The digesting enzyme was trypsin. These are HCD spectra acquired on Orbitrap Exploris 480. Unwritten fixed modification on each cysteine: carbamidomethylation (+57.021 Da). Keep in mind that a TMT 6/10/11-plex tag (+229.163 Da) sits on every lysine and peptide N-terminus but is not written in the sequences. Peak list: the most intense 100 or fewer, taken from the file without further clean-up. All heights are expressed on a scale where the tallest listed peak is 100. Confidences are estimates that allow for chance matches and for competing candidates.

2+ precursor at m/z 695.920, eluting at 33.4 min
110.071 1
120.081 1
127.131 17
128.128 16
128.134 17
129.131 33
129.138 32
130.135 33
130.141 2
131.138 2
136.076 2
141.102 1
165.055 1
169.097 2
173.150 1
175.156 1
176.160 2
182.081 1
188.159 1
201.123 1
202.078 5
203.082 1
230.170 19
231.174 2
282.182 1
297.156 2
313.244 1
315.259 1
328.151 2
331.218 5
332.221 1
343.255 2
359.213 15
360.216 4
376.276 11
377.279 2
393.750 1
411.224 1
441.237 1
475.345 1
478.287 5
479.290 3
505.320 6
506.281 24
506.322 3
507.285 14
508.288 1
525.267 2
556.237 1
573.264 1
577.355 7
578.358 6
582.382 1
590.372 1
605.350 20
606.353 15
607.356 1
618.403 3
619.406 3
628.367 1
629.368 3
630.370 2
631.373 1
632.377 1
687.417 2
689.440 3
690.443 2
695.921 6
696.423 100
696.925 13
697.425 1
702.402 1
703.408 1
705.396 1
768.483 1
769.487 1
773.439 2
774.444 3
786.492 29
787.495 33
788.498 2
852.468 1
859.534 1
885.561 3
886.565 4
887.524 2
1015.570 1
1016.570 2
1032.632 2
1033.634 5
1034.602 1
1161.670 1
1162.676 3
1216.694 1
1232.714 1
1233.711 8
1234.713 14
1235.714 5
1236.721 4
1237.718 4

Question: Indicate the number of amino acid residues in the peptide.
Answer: Its length is 8 residues.

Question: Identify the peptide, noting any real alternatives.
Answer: EFVPAIEK 99%

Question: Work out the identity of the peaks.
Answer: tag reporter at 129.131, tag reporter at 130.135, tag reporter at 129.138, y5 at 786.492, b2 at 506.281, b3 at 605.350, tag ion at 230.170, tag reporter at 128.134, tag reporter at 127.131, tag reporter at 128.128, b1 at 359.213, b3 isotope at 606.353, b2 isotope at 507.285, y1 at 376.276, a3 at 577.355, y2 at 505.320, p++ at 695.921, a1 at 331.218, a2 at 478.287, b1 isotope at 360.216, y3 at 618.403, y6 at 885.561, y4 at 689.440, a2 isotope at 479.290, y2 isotope at 506.322, y3 isotope at 619.406, y1 isotope at 377.279, tag reporter at 131.138, b5 at 773.439, tag reporter at 130.141, tag ion isotope at 231.174, y7 at 1032.632, y4 isotope at 690.443, int. PA at 169.097, a1 isotope at 332.221, b3 2nd isotope at 607.356, int. PA-CO at 141.102, b7 at 1015.570, imm. F at 120.081, int. PAI at 282.182, int. PAIE at 411.224, y5++ at 393.750, b4 at 702.402, b2 2nd isotope at 508.288, y5-H2O at 768.483, b4 isotope at 703.408

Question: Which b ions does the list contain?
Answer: b1, b2, b3, b4, b5 and b7.

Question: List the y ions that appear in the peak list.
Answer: y1, y2, y3, y4, y5, y6 and y7.